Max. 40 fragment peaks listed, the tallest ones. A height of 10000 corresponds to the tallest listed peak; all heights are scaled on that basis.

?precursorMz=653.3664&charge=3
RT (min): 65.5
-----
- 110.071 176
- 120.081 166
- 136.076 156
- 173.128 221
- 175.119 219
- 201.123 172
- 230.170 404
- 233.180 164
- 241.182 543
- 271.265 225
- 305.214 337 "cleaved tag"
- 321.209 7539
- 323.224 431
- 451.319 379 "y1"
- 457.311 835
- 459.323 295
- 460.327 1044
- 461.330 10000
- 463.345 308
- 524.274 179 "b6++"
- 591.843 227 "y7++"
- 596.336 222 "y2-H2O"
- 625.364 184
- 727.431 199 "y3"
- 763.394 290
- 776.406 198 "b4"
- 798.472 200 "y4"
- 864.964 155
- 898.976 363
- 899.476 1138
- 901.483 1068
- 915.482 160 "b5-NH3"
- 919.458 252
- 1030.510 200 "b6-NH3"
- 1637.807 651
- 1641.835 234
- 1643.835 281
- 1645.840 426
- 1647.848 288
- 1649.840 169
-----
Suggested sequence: (tmtpro)-ENLDRDIALM(diox)K(tmtpro), 40%
Observed mass: 1957.077 Da

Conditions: organism=Homo sapiens. The proteins had been digested by trypsin. MS2 spectra: HCD, acquired on Orbitrap Exploris 480.